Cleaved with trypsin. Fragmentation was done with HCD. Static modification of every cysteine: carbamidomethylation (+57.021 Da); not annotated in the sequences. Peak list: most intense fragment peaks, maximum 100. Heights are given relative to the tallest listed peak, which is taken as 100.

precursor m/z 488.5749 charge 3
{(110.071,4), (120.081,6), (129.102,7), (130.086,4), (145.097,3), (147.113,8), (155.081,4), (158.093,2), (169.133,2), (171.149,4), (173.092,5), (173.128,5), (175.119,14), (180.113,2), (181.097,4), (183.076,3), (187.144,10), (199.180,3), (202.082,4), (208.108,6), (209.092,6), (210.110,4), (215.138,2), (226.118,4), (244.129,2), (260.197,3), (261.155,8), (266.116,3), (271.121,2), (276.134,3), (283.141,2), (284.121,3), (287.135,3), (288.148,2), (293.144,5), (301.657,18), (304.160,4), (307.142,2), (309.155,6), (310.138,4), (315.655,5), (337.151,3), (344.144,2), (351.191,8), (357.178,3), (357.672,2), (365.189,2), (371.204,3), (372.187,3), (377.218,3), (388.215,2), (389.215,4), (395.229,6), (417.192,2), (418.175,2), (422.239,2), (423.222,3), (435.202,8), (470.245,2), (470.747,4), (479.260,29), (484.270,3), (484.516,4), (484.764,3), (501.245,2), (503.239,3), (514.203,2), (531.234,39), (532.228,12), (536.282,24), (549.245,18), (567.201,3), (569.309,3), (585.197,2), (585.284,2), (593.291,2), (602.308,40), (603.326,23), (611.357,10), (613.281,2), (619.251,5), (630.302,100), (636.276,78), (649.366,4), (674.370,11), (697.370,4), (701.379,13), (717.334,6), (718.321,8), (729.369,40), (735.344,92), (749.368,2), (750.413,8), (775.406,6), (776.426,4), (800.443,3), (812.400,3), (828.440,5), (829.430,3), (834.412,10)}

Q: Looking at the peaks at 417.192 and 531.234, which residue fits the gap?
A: The separation is 114.042, consistent with asparagine (N) at residue mass 114.043.

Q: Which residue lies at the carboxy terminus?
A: R (arginine).

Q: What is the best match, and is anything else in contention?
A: MRENVVVSNMER (very strong)

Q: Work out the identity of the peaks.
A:
y1-NH3	158.093
y1	175.119
internal-SN	202.082
b2-NH3	271.121
y2-NH3	287.135
b2	288.148
y2	304.160
b5-NH3++	307.142
b5++	315.655
b6++	365.189
b3	417.192
y3-NH3	418.175
y3	435.202
a4	503.239
b4-NH3	514.203
b4	531.234
y4	549.245
a5	602.308
b5-NH3	613.281
y5-NH3	619.251
b5	630.302
y5	636.276
a6	701.379
y6-H2O	717.334
y6-NH3	718.321
b6	729.369
y6	735.344
a7	800.443
b7	828.440
y7	834.412

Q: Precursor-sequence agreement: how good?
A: Against the calculated m/z of 488.5746, the error is +0.5 ppm.

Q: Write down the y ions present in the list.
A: y1, y2, y3, y4, y5, y6 and y7.

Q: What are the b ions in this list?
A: b2, b3, b4, b5, b6 and b7.